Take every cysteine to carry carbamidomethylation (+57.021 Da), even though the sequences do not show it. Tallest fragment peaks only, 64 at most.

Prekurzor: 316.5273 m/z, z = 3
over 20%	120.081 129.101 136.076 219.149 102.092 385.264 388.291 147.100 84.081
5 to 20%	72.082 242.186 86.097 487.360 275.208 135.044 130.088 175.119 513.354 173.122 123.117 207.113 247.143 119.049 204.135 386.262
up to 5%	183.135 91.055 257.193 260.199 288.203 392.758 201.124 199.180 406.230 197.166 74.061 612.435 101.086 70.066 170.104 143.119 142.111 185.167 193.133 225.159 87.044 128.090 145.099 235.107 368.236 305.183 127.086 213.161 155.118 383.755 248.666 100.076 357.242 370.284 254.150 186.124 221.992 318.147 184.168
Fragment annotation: imm Y at 136.076, imm K-NH3 at 84.081, imm V at 72.082, imm L/I at 86.097, y1+ at 175.119, y4+ at 513.354, a2+ at 207.113, y2+ at 288.203, y7++ at 392.758, imm T at 74.061, imm P at 70.066, y3++ at 193.133, b2+ at 235.107, y3-NH3+ at 368.236, y7-H2O++ at 383.755, y4-NH3++ at 248.666, y6++ at 357.242, b3-H2O+ at 318.147
Suggested sequence: YATVKPIR
Estimated confidence: 99%
Modified residues: none
Formula: C44H74N12O11
Theoretical neutral mass: 946.5600 Da
Precursor error: +0.1 ppm
Explained intensity: 23%
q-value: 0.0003
Species: Streptococcus pneumoniae
Neutral mass: 946.560 Da

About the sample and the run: Species listed for the study: Streptococcus pneumoniae TIGR4 and Streptococcus pneumoniae D39. Conditions of this sample: strain: TIGR4; genotype: wild type; material: cell lysate; extract: size-exclusion fractions 4-5, >10 kDa, SDS-PAGE band. The digest was prepared with trypsin. Tandem mass spectra were obtained on Q Exactive HF.